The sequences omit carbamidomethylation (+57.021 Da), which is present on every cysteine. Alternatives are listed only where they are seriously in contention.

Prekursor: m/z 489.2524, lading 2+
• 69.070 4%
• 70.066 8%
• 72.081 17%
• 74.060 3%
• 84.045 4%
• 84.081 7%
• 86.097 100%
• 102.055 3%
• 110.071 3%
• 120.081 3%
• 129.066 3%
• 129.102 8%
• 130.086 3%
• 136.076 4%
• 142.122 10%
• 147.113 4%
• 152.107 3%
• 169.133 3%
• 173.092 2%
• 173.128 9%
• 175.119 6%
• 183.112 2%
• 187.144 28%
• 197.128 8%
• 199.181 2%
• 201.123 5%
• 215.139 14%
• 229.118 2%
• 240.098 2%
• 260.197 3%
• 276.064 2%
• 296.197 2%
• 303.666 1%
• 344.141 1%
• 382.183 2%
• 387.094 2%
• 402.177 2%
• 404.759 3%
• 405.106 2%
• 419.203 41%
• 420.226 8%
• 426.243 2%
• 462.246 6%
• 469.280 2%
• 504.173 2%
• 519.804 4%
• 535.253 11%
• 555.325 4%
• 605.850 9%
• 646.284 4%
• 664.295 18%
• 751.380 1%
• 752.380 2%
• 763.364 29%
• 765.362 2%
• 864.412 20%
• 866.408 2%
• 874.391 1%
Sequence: ITVEDCLK (confidence 99%)
Theoretical neutral mass: 976.4899 Da
Precursor error: +0.3 ppm
Explained intensity: 71%
Measured neutral mass: 976.490 Da
Order not shown by the fragments: none
Fragment matches: 86.097 L/I immonium; 763.364 y6; 187.144 a2; 864.412 y7; 664.295 y5; 72.081 V immonium; 215.139 b2; 535.253 y4; 173.128 internal TV-CO; 129.102 y1-H2O; 197.128 b2-H2O; 420.226 y3; 84.081 K-NH3 immonium; 201.123 internal TV; 84.045 E-H2O immonium; 147.113 y1; 646.284 y5-H2O; 260.197 y2; 74.060 T immonium; 102.055 E immonium; 130.086 y1-NH3; 387.094 internal EDC-H2O; 229.118 internal VE; 183.112 internal TV-H2O; 504.173 internal VEDC; 405.106 internal EDC; 276.064 internal DC; 296.197 b3-H2O; 382.183 y6++

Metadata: Material from Burkholderia sp. H5.7(2011) was analysed. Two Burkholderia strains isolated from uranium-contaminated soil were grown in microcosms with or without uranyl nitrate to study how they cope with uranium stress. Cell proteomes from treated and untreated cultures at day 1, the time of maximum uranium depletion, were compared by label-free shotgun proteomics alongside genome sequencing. Experimental condition: strain: SRS-46; genome: SAMN08567954; material: cells; treatment: uranyl nitrate; dose: 1000 µM uranium; time: 1 day; medium: 4 M medium with 0.04% yeast extract. Proteolysis: trypsin. Spectrometer: Q Exactive.